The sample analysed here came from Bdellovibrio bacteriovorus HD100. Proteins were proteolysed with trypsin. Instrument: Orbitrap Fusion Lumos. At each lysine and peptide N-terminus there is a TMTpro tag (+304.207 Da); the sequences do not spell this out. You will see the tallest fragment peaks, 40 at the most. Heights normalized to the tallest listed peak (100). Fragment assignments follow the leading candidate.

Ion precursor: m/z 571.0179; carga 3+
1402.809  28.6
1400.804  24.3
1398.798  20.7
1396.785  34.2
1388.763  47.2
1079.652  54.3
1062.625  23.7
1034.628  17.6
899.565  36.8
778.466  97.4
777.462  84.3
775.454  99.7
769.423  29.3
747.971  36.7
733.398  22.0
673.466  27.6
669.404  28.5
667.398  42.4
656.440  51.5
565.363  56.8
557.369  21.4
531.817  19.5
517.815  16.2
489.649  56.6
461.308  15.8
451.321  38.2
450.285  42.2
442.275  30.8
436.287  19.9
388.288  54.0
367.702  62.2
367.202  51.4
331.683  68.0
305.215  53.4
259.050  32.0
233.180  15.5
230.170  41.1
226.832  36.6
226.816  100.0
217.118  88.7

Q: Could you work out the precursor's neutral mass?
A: Mass (neutral) 1710.032 Da, computed as (m/z − 1.00728) × 3.

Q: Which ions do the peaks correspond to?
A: 217.118 -> y2, 305.215 -> intact tag, 450.285 -> b5²⁺, 531.817 -> b6²⁺, 557.369 -> b2-NH3, 656.440 -> b3-NH3, 673.466 -> b3, 747.971 -> b7²⁺, 899.565 -> b5, 1034.628 -> a6, 1062.625 -> b6

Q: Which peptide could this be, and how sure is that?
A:
  RLVPEYKPT 0.99

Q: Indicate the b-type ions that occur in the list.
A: b3, b5, b6 and b7.

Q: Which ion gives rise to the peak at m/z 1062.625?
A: m/z 1062.625 is due to b6, that is, the first 6 residues (RLVPEY), charge 1+.

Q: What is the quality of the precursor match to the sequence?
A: Theory gives m/z 571.0181; the error is then -0.4 ppm.